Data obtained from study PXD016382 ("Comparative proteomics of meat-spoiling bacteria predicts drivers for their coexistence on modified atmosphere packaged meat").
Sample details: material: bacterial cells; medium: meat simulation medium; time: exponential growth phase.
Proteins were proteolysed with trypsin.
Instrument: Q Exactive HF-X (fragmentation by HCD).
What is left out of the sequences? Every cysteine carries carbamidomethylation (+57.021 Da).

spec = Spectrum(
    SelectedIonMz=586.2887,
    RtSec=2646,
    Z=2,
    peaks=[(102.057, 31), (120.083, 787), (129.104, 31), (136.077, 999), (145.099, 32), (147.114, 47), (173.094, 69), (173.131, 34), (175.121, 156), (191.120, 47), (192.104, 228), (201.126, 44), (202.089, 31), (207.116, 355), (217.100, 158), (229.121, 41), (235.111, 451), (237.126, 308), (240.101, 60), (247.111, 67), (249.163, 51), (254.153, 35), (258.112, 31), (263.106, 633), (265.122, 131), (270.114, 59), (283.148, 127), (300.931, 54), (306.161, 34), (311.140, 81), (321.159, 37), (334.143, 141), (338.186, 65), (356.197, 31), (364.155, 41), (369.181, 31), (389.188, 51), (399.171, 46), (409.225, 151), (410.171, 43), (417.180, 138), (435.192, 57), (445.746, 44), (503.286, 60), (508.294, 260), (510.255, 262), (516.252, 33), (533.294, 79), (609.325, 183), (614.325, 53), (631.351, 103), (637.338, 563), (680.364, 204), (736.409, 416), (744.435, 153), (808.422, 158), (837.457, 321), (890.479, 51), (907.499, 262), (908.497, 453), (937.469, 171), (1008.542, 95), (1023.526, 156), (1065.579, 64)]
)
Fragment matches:
mz,ion
136.077,imm Y
120.083,imm F
235.111,b2
207.116,a2
510.255,y4
680.364,y6
609.325,y5
937.469,y8
808.422,y7
217.100,b2-H2O
175.121,y1
364.155,b3
306.161,y2
356.197,internal QAVG
102.057,imm E
Leading candidate: AYEQAVGFMR
Conf.: 99%
Share of listed intensity explained: 39% | Cleavages seen: 7 of 9 | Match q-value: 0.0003 | Order taken from the database: A1-Y2, G7-F8
Another precursor seems to contribute: FDATVEVAYR, 2+, precursor 585.80. Ions: b2 263.106, b3 334.143, y2 338.186, y3 409.225, b4 435.192, y4 508.294, y5 637.338, y6 736.409, y7 837.457, y8 908.497, y9 1023.526